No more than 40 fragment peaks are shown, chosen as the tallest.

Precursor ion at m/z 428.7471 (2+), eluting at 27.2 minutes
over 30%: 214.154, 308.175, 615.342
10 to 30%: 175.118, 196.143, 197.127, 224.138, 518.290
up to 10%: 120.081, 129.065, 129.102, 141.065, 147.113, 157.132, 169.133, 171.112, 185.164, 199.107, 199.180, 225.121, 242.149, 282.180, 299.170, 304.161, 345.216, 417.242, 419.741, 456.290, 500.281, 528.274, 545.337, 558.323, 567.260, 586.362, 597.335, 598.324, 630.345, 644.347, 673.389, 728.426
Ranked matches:
- QLPTLER | 0.99
Formula: C37H65N11O12
Calculated monoisotopic mass: 855.4814 Da
Precursor error: -2.1 ppm
Share of listed intensity explained: 68%
Bonds covered: 6 of 6
Source protein: Ras-related GTP-binding protein C (ragc-1, G5EGB3)
Location: 203-209
Order not fixed by the main ion series: none
What each peak is:
615.342 y5+
308.175 y5++
214.154 a2+
518.290 y4+
224.138 b2-H2O+
175.118 y1+
417.242 y3+
419.741 p-H2O++
242.149 b2+
171.112 internal-PT-CO
304.161 y2+
597.335 y5-H2O+
199.107 internal-PT
500.281 y4-H2O+
225.121 b2-NH3+
299.170 y5-H2O++
728.426 y6+

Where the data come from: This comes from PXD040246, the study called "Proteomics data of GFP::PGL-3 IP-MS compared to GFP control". Sample: Caenorhabditis elegans. Recorded for this sample: material: embryos; treatment: heat stress (26 °C); extract: GFP-Trap immunoprecipitation. Peptides were generated by digestion with trypsin. Spectra were acquired by HCD fragmentation; the instrument was Orbitrap Exploris 480.